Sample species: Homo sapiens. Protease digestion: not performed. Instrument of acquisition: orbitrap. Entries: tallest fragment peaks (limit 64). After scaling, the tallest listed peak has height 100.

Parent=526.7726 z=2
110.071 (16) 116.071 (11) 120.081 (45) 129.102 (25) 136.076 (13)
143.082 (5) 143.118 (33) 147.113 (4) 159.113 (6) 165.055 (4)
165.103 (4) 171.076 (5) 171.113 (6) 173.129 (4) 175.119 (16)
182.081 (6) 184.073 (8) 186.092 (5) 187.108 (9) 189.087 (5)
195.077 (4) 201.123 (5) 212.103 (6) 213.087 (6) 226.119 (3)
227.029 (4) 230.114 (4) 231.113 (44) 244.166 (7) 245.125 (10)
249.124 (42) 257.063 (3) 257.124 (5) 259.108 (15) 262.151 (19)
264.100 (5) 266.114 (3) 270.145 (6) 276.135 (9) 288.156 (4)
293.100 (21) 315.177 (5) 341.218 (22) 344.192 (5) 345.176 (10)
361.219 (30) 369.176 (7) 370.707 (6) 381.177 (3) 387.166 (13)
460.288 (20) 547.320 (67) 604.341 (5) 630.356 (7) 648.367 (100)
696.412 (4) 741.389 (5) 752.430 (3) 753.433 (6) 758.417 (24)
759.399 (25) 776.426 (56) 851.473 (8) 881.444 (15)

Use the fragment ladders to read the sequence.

The precursor is at m/z 526.7726, its charge is 2+, and its neutral mass is 1051.531 Da.

Reading from the C-terminal end, the y series starts at water plus a proton (19.018):
y1 175.119: +156.101 = R
y2 262.151: +87.032 = S
y3 361.219: +99.068 = V
y4 460.288: +99.069 = V
y5 547.320: +87.032 = S
y6 648.367: +101.047 = T
y7 776.426: +128.059 = Q
Gap from the last y ion to MH+: 276.11 = a gap that may be E + F (this step gives no order)

Result: <gap 276.11>QTSVVSR, incomplete where a mass is shown.

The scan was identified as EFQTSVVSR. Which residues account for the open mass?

276.11 = EF (calculated 276.111)
The peptide's calculated mass is 1051.530 Da.

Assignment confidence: near certain, 99%
Peaks accounted for: 120.081 (immonium F), 159.113 (internal SV-CO), 171.076 (internal TS-H2O), 175.119 (y1), 187.108 (internal SV), 189.087 (internal TS), 212.103 (internal QT-H2O), 230.114 (internal QT), 245.125 (y2-NH3), 249.124 (a2), 259.108 (b2-H2O), 262.151 (y2), 270.145 (internal TSV-H2O), 276.135 (internal FQ), 288.156 (internal TSV), 344.192 (y3-NH3), 361.219 (y3), 387.166 (b3-H2O), 460.288 (y4), 547.320 (y5), 630.356 (y6-H2O), 648.367 (y6), 758.417 (y7-H2O), 759.399 (y7-NH3), 776.426 (y7)